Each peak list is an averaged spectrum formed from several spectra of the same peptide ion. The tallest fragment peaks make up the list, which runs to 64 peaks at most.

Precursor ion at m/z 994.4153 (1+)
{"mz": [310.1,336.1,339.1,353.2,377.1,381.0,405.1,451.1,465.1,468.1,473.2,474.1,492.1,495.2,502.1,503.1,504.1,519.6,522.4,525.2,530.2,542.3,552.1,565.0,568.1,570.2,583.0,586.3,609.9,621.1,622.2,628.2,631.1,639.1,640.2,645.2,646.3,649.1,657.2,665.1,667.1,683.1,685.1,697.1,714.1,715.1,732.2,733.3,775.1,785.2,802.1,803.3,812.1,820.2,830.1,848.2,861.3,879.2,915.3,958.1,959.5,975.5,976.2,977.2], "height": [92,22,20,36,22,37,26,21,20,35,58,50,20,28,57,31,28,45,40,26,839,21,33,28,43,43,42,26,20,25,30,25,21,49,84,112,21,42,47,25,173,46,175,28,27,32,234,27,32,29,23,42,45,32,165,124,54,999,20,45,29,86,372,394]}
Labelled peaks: {"310.1": "y2", "530.2": "y4", "645.2": "y5", "646.3": "y5 isotope", "667.1": "b6-H2O", "685.1": "b6", "732.2": "y6", "733.3": "y6 isotope", "830.1": "b7-H2O", "848.2": "b7", "879.2": "y7", "976.2": "precursor-H2O"}
Best match: DFSDGYYK (99%)
Chemical formula: C46H59N9O16; Explained intensity: 60%; Bond coverage: 6 of 7; Order not shown by the fragments: G5-Y6

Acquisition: Sample species: Escherichia coli. Fragmented by CID. Fragment masses are of low resolution, good to about 0.5 m/z.